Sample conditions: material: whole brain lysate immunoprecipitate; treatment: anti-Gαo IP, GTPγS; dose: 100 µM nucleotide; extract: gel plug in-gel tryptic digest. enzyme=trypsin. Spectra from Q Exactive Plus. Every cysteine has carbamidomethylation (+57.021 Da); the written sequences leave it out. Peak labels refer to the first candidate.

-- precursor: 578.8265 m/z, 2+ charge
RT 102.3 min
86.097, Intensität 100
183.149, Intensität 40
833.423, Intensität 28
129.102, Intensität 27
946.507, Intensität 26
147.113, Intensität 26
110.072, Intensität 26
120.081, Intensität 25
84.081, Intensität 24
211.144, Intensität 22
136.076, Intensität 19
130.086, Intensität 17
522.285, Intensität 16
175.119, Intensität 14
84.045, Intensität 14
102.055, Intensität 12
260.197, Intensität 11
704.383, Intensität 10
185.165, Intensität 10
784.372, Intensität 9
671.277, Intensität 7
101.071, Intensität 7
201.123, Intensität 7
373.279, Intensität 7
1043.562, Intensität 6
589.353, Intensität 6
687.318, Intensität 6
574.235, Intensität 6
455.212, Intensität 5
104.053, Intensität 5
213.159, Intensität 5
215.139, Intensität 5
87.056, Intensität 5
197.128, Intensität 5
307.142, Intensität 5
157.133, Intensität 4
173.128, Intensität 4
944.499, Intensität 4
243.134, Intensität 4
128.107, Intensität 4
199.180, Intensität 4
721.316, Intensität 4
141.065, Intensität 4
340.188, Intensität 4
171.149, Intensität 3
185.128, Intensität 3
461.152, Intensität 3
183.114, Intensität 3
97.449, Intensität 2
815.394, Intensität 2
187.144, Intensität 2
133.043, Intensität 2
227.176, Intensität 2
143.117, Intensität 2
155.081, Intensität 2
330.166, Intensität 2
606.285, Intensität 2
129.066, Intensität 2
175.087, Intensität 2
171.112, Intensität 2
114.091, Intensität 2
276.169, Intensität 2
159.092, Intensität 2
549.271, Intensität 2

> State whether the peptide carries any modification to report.
No reportable modification.

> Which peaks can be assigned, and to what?
147.11 y1 +K | 260.20 y2 +I | 373.28 y3 +I | 589.35 y5 +TD | 704.38 y6 +D | 833.42 y7 +E | 946.51 y8 +L | 1043.56 y9 +P | 522.29 y9^2+ | 211.14 b2 +LP | 784.37 b7 | 129.10 y1-18 | 130.09 y1-17 | 183.15 a2 | 199.18 int. II-28 | 215.14 int. LE-28 | 227.18 int. II | 243.13 int. LE | 330.17 int. TDI | 340.19 int. PLE | 455.21 int. PLED | 461.15 int. EDTD | 84.05 Imm-E-18 | 84.08 Imm-K-17 | 86.10 Imm-L/I | 102.06 Imm-E

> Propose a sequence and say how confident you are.
LPLEDTDIIK
Confidence: very high